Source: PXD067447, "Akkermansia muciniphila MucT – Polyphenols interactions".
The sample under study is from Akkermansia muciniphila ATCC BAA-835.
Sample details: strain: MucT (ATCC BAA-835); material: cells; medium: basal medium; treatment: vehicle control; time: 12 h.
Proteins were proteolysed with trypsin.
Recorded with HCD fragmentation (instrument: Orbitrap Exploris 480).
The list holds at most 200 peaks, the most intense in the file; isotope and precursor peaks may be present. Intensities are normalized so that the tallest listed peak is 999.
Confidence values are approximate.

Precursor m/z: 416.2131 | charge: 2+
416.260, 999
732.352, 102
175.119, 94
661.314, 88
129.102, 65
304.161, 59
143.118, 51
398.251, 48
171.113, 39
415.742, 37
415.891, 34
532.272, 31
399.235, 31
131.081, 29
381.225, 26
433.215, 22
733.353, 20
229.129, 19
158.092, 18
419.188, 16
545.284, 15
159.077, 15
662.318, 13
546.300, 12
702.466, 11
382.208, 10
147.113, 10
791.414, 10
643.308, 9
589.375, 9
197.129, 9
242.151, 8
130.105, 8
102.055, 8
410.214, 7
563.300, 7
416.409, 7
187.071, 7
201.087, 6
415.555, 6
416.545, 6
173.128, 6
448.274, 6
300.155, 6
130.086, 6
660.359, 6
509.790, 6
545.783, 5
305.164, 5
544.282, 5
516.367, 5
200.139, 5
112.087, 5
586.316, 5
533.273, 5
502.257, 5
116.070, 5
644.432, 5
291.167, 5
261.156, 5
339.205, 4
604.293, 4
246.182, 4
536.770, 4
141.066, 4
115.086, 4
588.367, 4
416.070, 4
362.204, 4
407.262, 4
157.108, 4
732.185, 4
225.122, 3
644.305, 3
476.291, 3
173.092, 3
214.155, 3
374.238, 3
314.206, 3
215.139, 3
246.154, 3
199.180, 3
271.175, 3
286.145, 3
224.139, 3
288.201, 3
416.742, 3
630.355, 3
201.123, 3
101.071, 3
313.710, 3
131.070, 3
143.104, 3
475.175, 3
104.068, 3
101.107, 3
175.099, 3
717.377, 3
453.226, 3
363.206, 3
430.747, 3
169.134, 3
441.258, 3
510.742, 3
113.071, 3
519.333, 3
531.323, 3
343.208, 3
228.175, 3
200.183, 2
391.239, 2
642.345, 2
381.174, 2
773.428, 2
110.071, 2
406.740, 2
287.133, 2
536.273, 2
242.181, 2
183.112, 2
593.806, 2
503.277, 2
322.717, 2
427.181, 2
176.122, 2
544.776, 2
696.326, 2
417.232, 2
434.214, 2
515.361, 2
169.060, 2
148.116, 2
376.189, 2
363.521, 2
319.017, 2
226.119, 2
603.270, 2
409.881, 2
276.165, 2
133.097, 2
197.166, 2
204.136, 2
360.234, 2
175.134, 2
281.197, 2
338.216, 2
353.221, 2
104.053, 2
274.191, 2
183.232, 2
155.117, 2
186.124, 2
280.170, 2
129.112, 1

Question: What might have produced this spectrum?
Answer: VAELDER (99%)

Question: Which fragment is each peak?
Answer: y1 (175.12), y2 (304.16), y3 (419.19), y4 (532.27), y5 (661.31), y6 (732.35), b2 (171.11), b3 (300.16), y1-H2O (157.11), y1-NH3 (158.09), y2-NH3 (287.13), y5-H2O (643.31), a2 (143.12), internal AE-CO (173.09), internal AE (201.09), immonium E (102.06), immonium R-NH3 (112.09), immonium R (129.11), y1 isotope (176.12), y2 isotope (305.16), y4 isotope (533.27), y5-H2O isotope (644.31), y5 isotope (662.32), y6 isotope (733.35)
Probably co-isolated: SAAKVEVDTTVK, 3+, precursor 416.57. Ions: y1 (147.11), b2 (159.08), y2 (246.18), y4 (448.27), y5 (563.30), b6 (586.32), y7 (791.41)